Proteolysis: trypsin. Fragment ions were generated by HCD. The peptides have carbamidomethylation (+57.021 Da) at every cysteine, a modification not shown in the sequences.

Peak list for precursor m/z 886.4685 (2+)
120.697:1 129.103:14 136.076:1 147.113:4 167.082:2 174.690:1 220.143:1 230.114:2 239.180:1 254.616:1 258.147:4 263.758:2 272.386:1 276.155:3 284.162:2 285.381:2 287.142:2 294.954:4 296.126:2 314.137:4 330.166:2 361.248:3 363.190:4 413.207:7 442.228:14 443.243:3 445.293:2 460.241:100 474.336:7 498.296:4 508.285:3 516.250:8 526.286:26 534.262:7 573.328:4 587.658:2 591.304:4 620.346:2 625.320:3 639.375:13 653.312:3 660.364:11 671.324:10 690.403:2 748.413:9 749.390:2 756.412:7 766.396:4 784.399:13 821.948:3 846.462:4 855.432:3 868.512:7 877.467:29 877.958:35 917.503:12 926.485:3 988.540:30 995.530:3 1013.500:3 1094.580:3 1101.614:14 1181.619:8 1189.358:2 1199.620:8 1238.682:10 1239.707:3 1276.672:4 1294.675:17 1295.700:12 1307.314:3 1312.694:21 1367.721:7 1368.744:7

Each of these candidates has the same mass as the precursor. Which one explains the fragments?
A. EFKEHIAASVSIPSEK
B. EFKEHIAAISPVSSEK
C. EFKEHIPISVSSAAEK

The answer is A.

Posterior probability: 0.99
Ion assignments:
- 129.103: y1-H2O
- 147.113: y1
- 230.114: internal-AAS
- 258.147: y2-H2O
- 276.155: y2
- 296.126: internal-PSE-H2O
- 314.137: internal-PSE
- 363.190: y3
- 442.228: y4-H2O
- 460.241: y4
- 516.250: b4-H2O
- 534.262: b4
- 573.328: y5
- 591.304: b11-H2O++
- 653.312: b5-H2O
- 660.364: y6
- 671.324: b5
- 748.413: y14++
- 756.412: a6
- 766.396: b6-H2O
- 784.399: b6
- 821.948: y15++
- 846.462: y8
- 855.432: b7
- 877.467: precursor-H2O++
- 877.958: precursor-NH3++
- 917.503: y9
- 926.485: b8
- 988.540: y10
- 1013.500: b9
- 1094.580: b10-H2O
- 1101.614: y11
- 1181.619: b11-H2O
- 1199.620: b11
- 1238.682: y12
- 1294.675: b12-H2O
- 1312.694: b12
- 1367.721: y13